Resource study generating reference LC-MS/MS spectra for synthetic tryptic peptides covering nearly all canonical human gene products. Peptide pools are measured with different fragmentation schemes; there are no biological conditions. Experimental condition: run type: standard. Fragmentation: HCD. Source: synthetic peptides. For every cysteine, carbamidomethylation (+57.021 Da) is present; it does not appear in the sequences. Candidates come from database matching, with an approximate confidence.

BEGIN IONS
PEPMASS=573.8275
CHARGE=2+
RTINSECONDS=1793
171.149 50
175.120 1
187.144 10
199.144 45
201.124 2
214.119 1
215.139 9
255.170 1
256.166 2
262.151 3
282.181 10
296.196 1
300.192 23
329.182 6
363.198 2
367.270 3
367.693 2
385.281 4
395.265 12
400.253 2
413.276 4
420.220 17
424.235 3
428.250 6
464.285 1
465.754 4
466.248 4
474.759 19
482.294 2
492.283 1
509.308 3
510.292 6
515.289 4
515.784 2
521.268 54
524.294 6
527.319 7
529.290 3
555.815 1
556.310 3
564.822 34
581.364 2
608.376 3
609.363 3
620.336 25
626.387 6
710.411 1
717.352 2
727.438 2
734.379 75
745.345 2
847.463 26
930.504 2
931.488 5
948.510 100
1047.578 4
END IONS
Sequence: VVTLNVTGTSR - firm
Calculated monoisotopic mass: 1145.6404 Da; Error: +0.0 ppm; Intensity explained: 96%; Bonds covered: 10 of 10; Observed mass: 1145.640 Da; Order not shown by the fragments: none
Matched peaks:
171.15  a2
175.12  y1
187.14  internal TL-CO
199.14  b2
201.12  internal VT
214.12  internal NV
215.14  internal TL
262.15  y2
282.18  b3-H2O
300.19  b3
329.18  internal TLN
363.20  y3
367.69  y7(2+)
385.28  a4
395.27  b4-H2O
413.28  b4
420.22  y4
424.24  y8(2+)
428.25  internal VTLN
465.75  y9-H2O(2+)
466.25  y9-NH3(2+)
474.76  y9(2+)
509.31  b5-H2O
510.29  b5-NH3
515.29  y10-H2O(2+)
515.78  y10-NH3(2+)
521.27  y5
524.29  y10(2+)
527.32  b5
564.82  parent-H2O(2+)
608.38  b6-H2O
609.36  b6-NH3
620.34  y6
626.39  b6
710.41  b7-NH3
717.35  y7-NH3
727.44  b7
734.38  y7
847.46  y8
930.50  y9-H2O
931.49  y9-NH3
948.51  y9
1047.58  y10